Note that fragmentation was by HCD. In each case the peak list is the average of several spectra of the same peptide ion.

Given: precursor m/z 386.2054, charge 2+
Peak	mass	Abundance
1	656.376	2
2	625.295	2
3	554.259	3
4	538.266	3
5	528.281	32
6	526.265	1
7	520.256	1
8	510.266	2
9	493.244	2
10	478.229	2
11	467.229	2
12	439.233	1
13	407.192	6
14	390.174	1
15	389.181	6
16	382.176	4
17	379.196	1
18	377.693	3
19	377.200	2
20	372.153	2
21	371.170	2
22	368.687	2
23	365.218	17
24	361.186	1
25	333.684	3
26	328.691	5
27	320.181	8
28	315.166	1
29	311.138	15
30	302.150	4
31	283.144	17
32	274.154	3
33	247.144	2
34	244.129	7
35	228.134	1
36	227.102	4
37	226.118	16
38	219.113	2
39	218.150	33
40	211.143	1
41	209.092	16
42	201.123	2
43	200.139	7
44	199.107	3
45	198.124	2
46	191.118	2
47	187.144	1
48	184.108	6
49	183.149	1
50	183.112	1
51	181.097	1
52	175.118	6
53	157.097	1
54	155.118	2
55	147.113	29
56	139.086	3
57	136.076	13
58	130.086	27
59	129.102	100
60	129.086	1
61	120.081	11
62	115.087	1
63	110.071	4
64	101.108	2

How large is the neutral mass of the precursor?
By the relation M = (m/z − 1.00728) × 2, M is 770.396 Da.

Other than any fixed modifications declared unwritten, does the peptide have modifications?
No reportable modification.

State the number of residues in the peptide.
Peptide length = 7 residues.

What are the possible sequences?
AATYFAK [very high]

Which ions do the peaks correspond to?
[(101.108, "imm. K"), (115.087, "a2"), (120.081, "imm. F"), (129.102, "y1-H2O"), (130.086, "y1-NH3"), (136.076, "imm. Y"), (147.113, "y1"), (191.118, "FA-CO internal"), (200.139, "y2-H2O"), (201.123, "y2-NH3"), (218.150, "y2"), (219.113, "FA internal"), (226.118, "b3-H2O"), (244.129, "b3"), (283.144, "YF-CO internal"), (311.138, "YF internal"), (315.166, "y5(2+)"), (365.218, "y3"), (377.200, "prec-H2O(2+)"), (377.693, "prec-NH3(2+)"), (379.196, "a4"), (382.176, "YFA internal"), (389.181, "b4-H2O"), (407.192, "b4"), (510.266, "y4-H2O"), (526.265, "a5"), (528.281, "y4"), (554.259, "b5"), (625.295, "b6")]

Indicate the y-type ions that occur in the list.
y1, y2, y3, y4 and y5.

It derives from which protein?
Transposase InsE for insertion sequence IS3A (insE1, P0CF66), residues 90 to 96; the same sequence is also encoded elsewhere (other genes: 6).

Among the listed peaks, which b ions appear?
b3, b4, b5 and b6.

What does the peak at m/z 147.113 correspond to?
The peak at m/z 147.113 belongs to y1, i.e. the last residue (K), charge 1+.